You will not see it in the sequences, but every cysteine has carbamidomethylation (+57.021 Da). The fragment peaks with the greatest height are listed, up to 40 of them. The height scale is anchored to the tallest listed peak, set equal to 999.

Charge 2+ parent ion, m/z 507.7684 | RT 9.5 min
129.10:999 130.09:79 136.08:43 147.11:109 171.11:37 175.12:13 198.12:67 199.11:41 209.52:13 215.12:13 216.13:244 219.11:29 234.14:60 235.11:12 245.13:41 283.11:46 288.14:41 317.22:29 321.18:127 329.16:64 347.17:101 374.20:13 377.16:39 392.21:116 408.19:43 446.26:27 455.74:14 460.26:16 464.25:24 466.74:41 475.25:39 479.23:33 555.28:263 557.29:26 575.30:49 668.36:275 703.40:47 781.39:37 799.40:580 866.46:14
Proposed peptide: SKMIYASSK [near certain, 99%]
Precursor mass error: +0.7 ppm
Matched intensity: 87%
Backbone bonds with an ion: 8 of 8
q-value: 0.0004
Neutral mass: 1013.522 Da
Peak annotations:
129.10: y1-H2O
799.40: y7
668.36: y6
555.28: y5
216.13: b2
321.18: y3
392.21: y4
147.11: y1
347.17: b3
130.09: y1-NH3
198.12: b2-H2O
329.16: b3-H2O
234.14: y2
136.08: imm. Y
408.19: internal MIY
199.11: b2-NH3
245.13: internal MI
781.39: b7
479.23: internal MIYA
464.25: y8^2
460.26: b4
455.74: y8-NH3^2
374.20: y4-H2O
235.11: internal YA
Likely interfering peptide: M(ox)YKEEGLK, 2+, precursor 507.25. Ions: y3 317.22, y4 446.26, y5 575.30, y6 703.40, y7 866.46

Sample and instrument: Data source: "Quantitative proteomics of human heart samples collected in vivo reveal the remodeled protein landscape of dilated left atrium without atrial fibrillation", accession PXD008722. The sample material stems from Homo sapiens. Conditions of this sample: material: right atrium biopsy; clinical group: mitral valve regurgitation; fraction: 6. Enzyme used for proteolysis: trypsin. Mass spectrometer Q Exactive, fragmentation HCD.